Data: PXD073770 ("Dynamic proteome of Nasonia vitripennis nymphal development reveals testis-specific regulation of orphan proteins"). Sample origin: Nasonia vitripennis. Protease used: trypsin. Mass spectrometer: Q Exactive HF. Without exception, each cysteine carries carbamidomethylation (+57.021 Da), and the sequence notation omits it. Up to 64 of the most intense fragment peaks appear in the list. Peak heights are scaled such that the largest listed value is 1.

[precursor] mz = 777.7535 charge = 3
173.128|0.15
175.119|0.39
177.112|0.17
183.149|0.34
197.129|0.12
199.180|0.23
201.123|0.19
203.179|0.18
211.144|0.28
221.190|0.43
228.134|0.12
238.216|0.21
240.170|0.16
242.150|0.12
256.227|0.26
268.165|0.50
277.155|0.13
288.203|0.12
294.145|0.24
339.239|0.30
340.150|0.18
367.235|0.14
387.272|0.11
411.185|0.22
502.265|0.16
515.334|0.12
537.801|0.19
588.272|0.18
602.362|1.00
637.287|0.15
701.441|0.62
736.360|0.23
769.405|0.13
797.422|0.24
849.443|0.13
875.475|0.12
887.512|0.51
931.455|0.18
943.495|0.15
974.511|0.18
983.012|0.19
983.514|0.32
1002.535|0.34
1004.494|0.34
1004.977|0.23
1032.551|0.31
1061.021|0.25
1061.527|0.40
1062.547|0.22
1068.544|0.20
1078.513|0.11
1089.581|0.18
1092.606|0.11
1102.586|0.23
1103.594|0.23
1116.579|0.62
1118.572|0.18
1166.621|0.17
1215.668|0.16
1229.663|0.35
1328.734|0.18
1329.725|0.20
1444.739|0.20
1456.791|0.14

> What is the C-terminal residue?
Arginine (R)

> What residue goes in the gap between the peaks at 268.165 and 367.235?
The residue mass of valine (V) is 99.068, which matches the gap of 99.070.

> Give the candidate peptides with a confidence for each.
GPLVEEIHQVINDWVSQVIR
Assignment confidence: 0.99

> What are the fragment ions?
602.362 -> y5, 1116.579 -> y9, 887.512 -> y7, 268.165 -> b3, 175.119 -> y1, 1229.663 -> y10, 1002.535 -> y8, 183.149 -> int. PL-CO, 983.514 -> y16++ isotope, 1032.551 -> y17++, 339.239 -> a4, 211.144 -> int. PL, 797.422 -> y13++, 1103.594 -> b10 isotope, 1102.586 -> b10, 1329.725 -> b12, 1444.739 -> b13, 983.012 -> y16++, 974.511 -> y16-NH3++, 1328.734 -> y11, 1215.668 -> b11, 240.170 -> a3, 502.265 -> b9++, 1456.791 -> y12, 367.235 -> b4, 288.203 -> y2, 515.334 -> y4, 228.134 -> int. QV, 387.272 -> y3

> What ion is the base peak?
The ion at m/z 602.362 is y5, corresponding to the last 5 residues (SQVIR), charge 1+.

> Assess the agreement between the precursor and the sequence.
Compared with the calculated m/z (777.7534), the error amounts to +0.2 ppm.

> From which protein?
Alpha-mannosidase (A0A7M7GHV9), residues 667 to 686; the same sequence is also encoded elsewhere (other genes: 1).

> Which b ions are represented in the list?
b3, b4, b9, b10, b11, b12 and b13.